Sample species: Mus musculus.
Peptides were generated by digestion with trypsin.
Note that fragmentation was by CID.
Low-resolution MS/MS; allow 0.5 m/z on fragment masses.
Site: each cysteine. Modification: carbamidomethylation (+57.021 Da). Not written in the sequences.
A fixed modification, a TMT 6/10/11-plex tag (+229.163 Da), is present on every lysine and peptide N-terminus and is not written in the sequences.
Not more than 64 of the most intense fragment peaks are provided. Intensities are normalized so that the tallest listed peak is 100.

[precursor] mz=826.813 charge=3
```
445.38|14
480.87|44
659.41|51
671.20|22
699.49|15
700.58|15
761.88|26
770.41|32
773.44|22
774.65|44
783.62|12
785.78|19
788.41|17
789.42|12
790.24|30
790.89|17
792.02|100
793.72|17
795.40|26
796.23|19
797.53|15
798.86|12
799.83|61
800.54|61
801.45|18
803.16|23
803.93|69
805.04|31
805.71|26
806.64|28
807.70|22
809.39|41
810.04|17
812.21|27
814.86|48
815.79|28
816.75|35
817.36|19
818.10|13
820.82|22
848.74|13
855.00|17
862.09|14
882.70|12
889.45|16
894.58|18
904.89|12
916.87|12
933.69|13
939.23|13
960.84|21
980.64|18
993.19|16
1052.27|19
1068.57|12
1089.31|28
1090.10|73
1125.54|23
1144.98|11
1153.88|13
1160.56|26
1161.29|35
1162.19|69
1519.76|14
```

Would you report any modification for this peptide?
Nope.

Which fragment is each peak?
1090.10: y15 2+; 659.41: y8 2+; 480.87: y5 2+; 1161.29: b8; 770.41: b5; 790.24: y3; 795.40: b12 2+; 671.20: b4; 773.44: y10 2+; 820.82: parent-H2O 3+; 960.84: y13 2+; 1052.27: b15 2+; 855.00: y11 2+; 889.45: y4; 445.38: y4 2+; 904.89: y12 2+

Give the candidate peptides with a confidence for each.
APCIVYIDEIDAVGKK
Probability: 99%

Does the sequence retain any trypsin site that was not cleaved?
Number missed: 1, directly after K15.